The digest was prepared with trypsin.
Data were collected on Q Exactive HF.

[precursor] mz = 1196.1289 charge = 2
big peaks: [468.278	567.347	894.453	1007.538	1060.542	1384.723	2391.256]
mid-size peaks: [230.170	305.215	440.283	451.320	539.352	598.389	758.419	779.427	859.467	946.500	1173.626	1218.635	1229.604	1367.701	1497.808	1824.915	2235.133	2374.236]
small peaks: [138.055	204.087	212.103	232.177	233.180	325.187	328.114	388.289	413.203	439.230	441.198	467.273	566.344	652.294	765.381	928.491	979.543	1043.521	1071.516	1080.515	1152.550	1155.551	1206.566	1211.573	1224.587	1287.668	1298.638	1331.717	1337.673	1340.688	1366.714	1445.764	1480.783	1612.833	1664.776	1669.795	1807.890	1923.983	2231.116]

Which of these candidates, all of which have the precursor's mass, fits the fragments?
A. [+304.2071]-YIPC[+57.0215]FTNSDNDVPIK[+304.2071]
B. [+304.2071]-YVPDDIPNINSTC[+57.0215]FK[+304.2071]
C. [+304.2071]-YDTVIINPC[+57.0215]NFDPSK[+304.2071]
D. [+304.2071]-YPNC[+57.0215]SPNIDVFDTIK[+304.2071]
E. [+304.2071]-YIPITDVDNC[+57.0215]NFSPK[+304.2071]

The answer is B. b and y ions matched in the spectrum: 3 for A, 21 for B, 3 for C, 3 for D and 3 for E.

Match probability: 0.99
Matched peaks:
| m/z | ion |
|---|---|
| 212.103 | internal PN |
| 305.215 | tag ion |
| 325.187 | internal IPN |
| 328.114 | internal PDD |
| 439.230 | internal PNIN |
| 440.283 | a_1 |
| 441.198 | internal PDDI |
| 451.320 | y_1 |
| 468.278 | b_1 |
| 539.352 | a_2 |
| 567.347 | b_2 |
| 598.389 | y_2 |
| 652.294 | internal PDDIPN |
| 758.419 | y_3 |
| 779.427 | b_4 |
| 859.467 | y_4 |
| 894.453 | b_5 |
| 928.491 | y_5-H2O |
| 946.500 | y_5 |
| 979.543 | a_6 |
| 1007.538 | b_6 |
| 1043.521 | y_6-NH3 |
| 1060.542 | y_6 |
| 1173.626 | y_7 |
| 1218.635 | b_8 |
| 1287.668 | y_8 |
| 1331.717 | b_9 |
| 1366.714 | y_9-H2O |
| 1367.701 | y_9-NH3 |
| 1384.723 | y_9 |
| 1445.764 | b_10 |
| 1480.783 | y_10-NH3 |
| 1497.808 | y_10 |
| 1612.833 | y_11 |
| 1807.890 | y_13-NH3 |
| 1824.915 | y_13 |
| 1923.983 | y_14 |
| 2391.256 | prec |